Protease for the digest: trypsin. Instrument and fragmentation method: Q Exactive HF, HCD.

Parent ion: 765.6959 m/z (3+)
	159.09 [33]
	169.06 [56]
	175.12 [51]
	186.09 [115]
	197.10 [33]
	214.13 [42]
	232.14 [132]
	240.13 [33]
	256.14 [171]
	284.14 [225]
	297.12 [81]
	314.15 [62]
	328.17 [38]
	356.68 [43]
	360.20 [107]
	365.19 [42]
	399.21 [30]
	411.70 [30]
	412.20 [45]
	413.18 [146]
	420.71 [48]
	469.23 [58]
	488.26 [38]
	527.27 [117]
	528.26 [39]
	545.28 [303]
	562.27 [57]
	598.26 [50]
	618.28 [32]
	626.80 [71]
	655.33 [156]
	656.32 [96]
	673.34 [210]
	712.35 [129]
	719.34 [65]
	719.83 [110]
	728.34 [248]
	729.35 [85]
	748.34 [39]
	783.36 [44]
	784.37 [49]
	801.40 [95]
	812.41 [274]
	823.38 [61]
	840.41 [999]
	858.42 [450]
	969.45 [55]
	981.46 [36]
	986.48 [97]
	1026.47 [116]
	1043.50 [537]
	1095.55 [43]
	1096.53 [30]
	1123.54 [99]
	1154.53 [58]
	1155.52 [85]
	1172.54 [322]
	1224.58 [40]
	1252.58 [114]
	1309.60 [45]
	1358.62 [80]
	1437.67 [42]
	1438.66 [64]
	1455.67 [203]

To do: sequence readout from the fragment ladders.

A precursor at m/z 765.6959 with charge 3+ means a neutral mass of 2294.066 Da.

y series, reading in from the C-terminus, initial value water plus a proton (19.018):
y1 175.12: +156.10 = R
y2 232.14: +57.02 = G
y3 360.20: +128.06 = Q
y4 488.26: +128.06 = Q
y5 545.28: +57.02 = G
y6 673.34: +128.06 = Q
y7 801.40: +128.06 = Q
y8 858.42: +57.02 = G
y9 986.48: +128.06 = Q
y10 1043.50: +57.02 = G
y11 1172.54: +129.04 = E
y12 1358.62: +186.08 = W
y13 1455.67: +97.05 = P
Intact peptide (MH+) less the final y ion: 839.40 = an unread stretch

Beginning at a proton (1.007), read the b ions from the N-terminus:
b2 186.09: +185.08 = a gap, perhaps A + N, or G + Q
b3 314.15: +128.06 = Q
b5 527.27: +213.12 = a gap, perhaps G + R, or N + V
b6 655.33: +128.06 = Q
b7 712.35: +57.02 = G
b8 840.41: +128.06 = Q
b10 1123.54: +283.13 = a gap, perhaps P + W
b11 1252.58: +129.04 = E
b12 1309.60: +57.02 = G
b13 1437.67: +128.07 = Q

These steps get as far as [gap 185.08]Q[gap 213.12]QGQPWEGQGQQGQQGR, leaving the gaps open.

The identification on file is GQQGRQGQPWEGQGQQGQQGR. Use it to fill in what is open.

GQ accounts for the 185.08 gap (calc. 185.080).
GR accounts for the 213.12 gap (calc. 213.123).
Calculated mass 2294.065 Da; observed 2294.066 Da.

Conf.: 0.99
Peak identities: 175.12 y1, 232.14 y2, 360.20 y3, 488.26 y4, 545.28 y5, 673.34 y6, 801.40 y7, 858.42 y8, 986.48 y9, 1043.50 y10, 1172.54 y11, 1358.62 y12, 1455.67 y13, 728.34 y13++, 186.09 b2, 314.15 b3, 527.27 b5, 655.33 b6, 328.17 b6++, 712.35 b7, 356.68 b7++, 840.41 b8, 420.71 b8++, 469.23 b9++, 1123.54 b10, 562.27 b10++, 1252.58 b11, 626.80 b11++, 1309.60 b12, 1437.67 b13, 719.34 b13++, 214.13 y2-H2O, 784.37 y7-NH3, 969.45 y9-NH3, 1026.47 y10-NH3, 1154.53 y11-H2O, 1155.52 y11-NH3, 1438.66 y13-NH3, 719.83 y13-NH3++, 783.36 y14-H2O++, 169.06 b2-NH3, 297.12 b3-NH3, 823.38 b8-NH3, 411.70 b8-H2O++, 412.20 b8-NH3++, 618.28 b11-NH3++, 812.41 a8, 1095.55 a10, 256.14 PW-CO internal, 284.14 PW internal, 399.21 GRQG internal, 413.18 PWE internal, 598.26 PWEGQ internal, 159.09 Imm-W